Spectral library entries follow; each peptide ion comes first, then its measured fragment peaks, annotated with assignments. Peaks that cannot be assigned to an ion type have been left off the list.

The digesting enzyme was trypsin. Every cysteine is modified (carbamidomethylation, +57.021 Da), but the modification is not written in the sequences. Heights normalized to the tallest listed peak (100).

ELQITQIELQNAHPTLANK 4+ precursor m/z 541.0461
171.113	12	PT-CO internal
181.097	21	PT-H2O internal
186.087	42	NA internal
199.108	7	PT internal
212.103	6	TQ-H2O internal
214.155	9	LQ-CO internal
215.139	61	a2
225.124	56	b2-H2O
230.114	33	TQ internal
242.150	36	LQ internal
243.135	32	b2
244.130	9	y2-NH3
261.156	24	y2
332.193	12	y3
343.197	7	a3
353.182	100	b3-H2O
371.193	44	b3
445.272	6	y4
466.267	8	b4-H2O
567.311	14	b5-H2O
626.358	7	y6-NH3
643.375	69	y6
713.378	11	b6
780.421	9	y7
826.464	29	b7
851.474	8	y8
948.497	8	y9-NH3
965.517	12	y9
Probability correct: 0.99

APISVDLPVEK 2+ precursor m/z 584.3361
84.044	4	Imm-E-H2O
84.081	4	Imm-K-NH3
86.096	100	Imm-L/I
102.055	3	Imm-E
129.102	5	y1-H2O
130.087	1	y1-NH3
141.102	10	a2
147.113	3	y1
169.097	15	b2
183.149	10	PI-CO internal
197.128	2	PV internal
201.123	1	IS internal
211.144	2	PI internal
258.145	2	y2-H2O
276.155	2	y2
282.181	2	b3
326.171	3	DLP internal
351.202	1	b4-H2O
472.276	9	y4
799.456	2	y7
886.487	10	y8
999.568	4	y9
Probability correct: 0.99

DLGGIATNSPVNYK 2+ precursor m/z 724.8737
129.102	11	y1-H2O
130.086	11	y1-NH3
136.076	10	Imm-Y
143.118	11	LG-CO internal
147.112	23	y1
169.133	5	PV-CO internal
171.113	6	LG internal
197.128	14	PV internal
201.123	100	a2
216.097	3	TN internal
228.134	25	LGG internal
229.118	38	b2
286.140	22	b3
299.170	3	GGIA internal
310.176	16	y2
311.172	12	PVN internal
315.166	9	a4
325.151	4	b4-H2O
343.161	100	b4
398.200	3	NSPV internal
407.190	10	y3-NH3
424.218	30	y3
428.249	31	a5
456.245	16	b5
527.284	3	b6
603.315	5	y5-NH3
620.339	49	y5
707.372	28	y6
804.385	4	y7-NH3
821.415	29	y7
905.439	4	y8-NH3
922.462	41	y8
975.483	10	y9-H2O
976.468	12	y9-NH3
993.499	92	y9
1163.596	4	y11
Probability correct: 0.99

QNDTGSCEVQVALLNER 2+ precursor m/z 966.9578
175.119	20	y1
226.082	6	b2-NH3
228.135	3	VQ internal
290.080	16	CE internal
304.161	12	y2
341.109	6	b3-NH3
377.112	4	SCE internal
389.148	8	CEV internal
401.176	3	y3-NH3
418.204	62	y3
434.133	7	GSCE internal
442.157	23	b4-NH3
476.181	6	SCEV internal
499.179	27	b5-NH3
517.206	3	CEVQ internal
531.289	59	y4
585.221	2	b6-H2O
586.209	22	b6-NH3
644.370	53	y5
715.409	100	y6
746.240	2	b7-NH3
814.478	43	y7
925.510	8	y8-NH3
942.536	69	y8
974.360	15	b9-NH3
1041.605	33	y9
1170.645	25	y10
1201.481	13	b11-NH3
1330.685	20	y11
1417.699	9	y12
1474.726	11	y13
Probability correct: 0.99

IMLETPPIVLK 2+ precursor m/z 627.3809
102.055	13	Imm-E
104.053	13	Imm-M
129.103	20	y1-H2O
130.086	9	y1-NH3
147.113	20	y1
217.137	100	a2
245.132	55	b2
260.197	5	y2
308.197	4	PPI internal
358.216	4	b3
359.265	4	y3
407.264	13	PPIV internal
569.399	3	y5
666.454	58	y6
767.501	30	y7
878.532	4	y8-H2O
896.547	14	y8
1009.630	20	y9
Probability correct: 0.99